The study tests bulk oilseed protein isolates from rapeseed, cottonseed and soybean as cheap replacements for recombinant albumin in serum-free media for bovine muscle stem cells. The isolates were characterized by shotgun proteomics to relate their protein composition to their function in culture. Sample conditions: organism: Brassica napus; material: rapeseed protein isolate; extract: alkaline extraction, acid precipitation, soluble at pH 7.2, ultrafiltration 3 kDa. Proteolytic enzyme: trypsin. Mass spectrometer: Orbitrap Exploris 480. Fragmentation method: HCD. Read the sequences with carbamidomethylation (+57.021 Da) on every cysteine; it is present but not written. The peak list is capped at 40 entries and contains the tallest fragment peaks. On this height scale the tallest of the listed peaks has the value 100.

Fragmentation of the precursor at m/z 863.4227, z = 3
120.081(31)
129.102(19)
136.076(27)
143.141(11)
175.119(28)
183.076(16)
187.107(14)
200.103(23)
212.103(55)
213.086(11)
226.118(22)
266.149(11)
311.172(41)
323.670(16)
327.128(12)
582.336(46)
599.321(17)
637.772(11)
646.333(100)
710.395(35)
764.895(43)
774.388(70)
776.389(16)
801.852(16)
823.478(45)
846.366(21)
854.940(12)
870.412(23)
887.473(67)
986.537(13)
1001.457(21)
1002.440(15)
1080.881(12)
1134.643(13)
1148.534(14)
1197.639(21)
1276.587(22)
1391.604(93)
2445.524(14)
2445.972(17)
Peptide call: AQESFGHLMFGADPNVIQPM(ox)NIR - 0.90
PTMs: oxidation on M20 | Error: +5.8 ppm | Share of listed intensity explained: 77% | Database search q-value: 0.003 | Precursor neutral mass: 2587.246 Da | Order not shown by the fragments: A1-Q2, E3-L8, G11-A12, P14-N15, P19-I22
Interpreted peaks: 120.08 = Imm-F, 175.12 = y1, 183.08 = b2-NH3, 200.10 = b2, 212.10 = internal-PN, 213.09 = internal-DP, 226.12 = internal-QP, 311.17 = internal-PNV, 323.67 = y5++, 327.13 = internal-DPN, 582.34 = y5-CH4SO, 599.32 = y10++, 646.33 = y5, 710.40 = y6-CH4SO, 774.39 = y6, 801.85 = b15++, 823.48 = y7-CH4SO, 870.41 = b8, 887.47 = y7, 986.54 = y8, 1001.46 = b9, 1148.53 = b10, 1197.64 = y10, 1276.59 = b12, 1391.60 = b13